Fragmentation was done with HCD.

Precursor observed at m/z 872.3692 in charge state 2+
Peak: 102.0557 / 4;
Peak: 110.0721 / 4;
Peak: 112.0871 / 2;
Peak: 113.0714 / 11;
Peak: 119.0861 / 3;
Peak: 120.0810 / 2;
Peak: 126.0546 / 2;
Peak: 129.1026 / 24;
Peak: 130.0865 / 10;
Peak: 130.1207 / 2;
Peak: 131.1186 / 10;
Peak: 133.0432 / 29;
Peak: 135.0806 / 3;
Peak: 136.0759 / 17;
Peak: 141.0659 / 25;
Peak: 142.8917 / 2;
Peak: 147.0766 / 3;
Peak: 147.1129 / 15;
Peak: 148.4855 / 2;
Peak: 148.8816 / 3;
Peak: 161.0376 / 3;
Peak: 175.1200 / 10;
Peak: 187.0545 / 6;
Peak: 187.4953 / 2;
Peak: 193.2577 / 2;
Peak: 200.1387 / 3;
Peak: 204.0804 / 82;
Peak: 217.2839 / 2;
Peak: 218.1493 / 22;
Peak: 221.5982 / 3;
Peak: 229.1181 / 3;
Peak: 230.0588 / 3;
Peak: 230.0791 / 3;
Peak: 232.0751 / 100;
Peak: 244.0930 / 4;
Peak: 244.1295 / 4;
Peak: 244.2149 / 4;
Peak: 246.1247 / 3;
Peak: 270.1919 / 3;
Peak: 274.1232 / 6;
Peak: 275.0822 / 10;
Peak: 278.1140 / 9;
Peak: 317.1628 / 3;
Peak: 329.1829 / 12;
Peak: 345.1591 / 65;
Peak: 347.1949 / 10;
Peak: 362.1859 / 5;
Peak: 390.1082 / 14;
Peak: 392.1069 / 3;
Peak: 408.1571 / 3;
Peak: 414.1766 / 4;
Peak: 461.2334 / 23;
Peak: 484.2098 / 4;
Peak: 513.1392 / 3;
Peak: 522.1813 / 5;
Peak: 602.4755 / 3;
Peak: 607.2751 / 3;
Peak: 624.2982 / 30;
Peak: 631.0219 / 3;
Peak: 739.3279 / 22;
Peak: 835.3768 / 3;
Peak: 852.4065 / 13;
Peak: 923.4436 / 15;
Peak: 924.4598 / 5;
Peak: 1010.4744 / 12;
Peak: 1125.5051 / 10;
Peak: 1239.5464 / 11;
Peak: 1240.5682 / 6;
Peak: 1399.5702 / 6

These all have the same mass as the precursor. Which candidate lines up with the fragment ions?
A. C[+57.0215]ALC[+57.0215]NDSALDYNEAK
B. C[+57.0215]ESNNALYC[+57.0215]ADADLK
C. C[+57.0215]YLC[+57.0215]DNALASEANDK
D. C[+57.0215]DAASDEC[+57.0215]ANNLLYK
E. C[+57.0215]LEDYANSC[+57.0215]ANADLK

A, sequence C[+57.0215]ALC[+57.0215]NDSALDYNEAK. The counts of b and y ions that match are 14 for A, 1 for B, 1 for C, 2 for D and 2 for E.

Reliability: near certain
Annotated peaks: 232.08 [b2] | 204.08 [a2] | 345.16 [b3] | 624.30 [y5] | 133.04 [a1] | 129.10 [y1-18] | 461.23 [y4] | 739.33 [y6] | 218.15 [y2] | 136.08 [imm. Y] | 923.44 [y8] | 147.11 [y1] | 390.11 [internal C[+57.0215]ND] | 852.41 [y7] | 329.18 [y3-18] | 1010.47 [y9] | 1239.55 [y11] | 1125.51 [y10] | 347.19 [y3] | 130.09 [y1-17] | 275.08 [internal C[+57.0215]N] | 278.11 [internal YN] | 274.12 [internal LC[+57.0215]] | 1399.57 [y12] | 522.18 [internal DYNE] | 102.06 [imm. E] | 244.09 [internal NE] | 835.38 [y7-17] | 246.12 [internal LC[+57.0215]-28] | 230.08 [internal ND] | 607.28 [y5-17] | 317.16 [a3] | 200.14 [y2-18] | 229.12 [internal LD]